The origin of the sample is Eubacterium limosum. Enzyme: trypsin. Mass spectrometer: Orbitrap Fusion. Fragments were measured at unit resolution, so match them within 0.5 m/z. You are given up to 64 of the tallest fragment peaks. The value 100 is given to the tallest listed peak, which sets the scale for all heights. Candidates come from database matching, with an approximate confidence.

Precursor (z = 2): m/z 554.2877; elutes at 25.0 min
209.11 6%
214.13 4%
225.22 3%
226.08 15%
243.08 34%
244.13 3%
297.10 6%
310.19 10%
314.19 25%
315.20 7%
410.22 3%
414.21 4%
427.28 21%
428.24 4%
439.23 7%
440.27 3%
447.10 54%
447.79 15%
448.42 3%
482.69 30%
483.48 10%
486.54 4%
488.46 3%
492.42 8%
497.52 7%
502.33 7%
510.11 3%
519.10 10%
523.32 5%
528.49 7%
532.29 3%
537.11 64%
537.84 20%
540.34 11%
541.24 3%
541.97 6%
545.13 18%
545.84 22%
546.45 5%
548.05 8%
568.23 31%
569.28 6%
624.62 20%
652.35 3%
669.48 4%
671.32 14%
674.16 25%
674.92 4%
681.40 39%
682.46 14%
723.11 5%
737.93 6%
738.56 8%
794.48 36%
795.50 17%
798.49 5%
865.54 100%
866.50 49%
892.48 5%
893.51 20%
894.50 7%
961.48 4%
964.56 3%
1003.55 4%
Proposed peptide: NQALIEEYK
Posterior probability: 0.99
Close rivals: -
Mods: none
Elemental formula: C49H78N12O17
Calculated mass: 1106.5608 Da
Mass error: +0.1 ppm
Intensity explained: 52%
Bond coverage: 7 of 8
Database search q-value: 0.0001
Order not fixed by the main ion series: N1-Q2
Peak assignments: 225.22 b2-H2O, 226.08 b2-NH3, 243.08 b2, 297.10 b3-NH3, 310.19 y2, 314.19 b3, 410.22 b4-NH3, 427.28 b4, 428.24 b4 13C, 439.23 y3, 440.27 y3 13C, 523.32 b5-NH3, 540.34 b5, 541.24 b5 13C, 545.13 parent-H2O(2+), 568.23 y4, 569.28 y4 13C, 652.35 b6-NH3, 669.48 b6, 681.40 y5, 682.46 y5 13C, 794.48 y6, 795.50 y6 13C, 798.49 b7, 865.54 y7, 866.50 y7 13C, 961.48 b8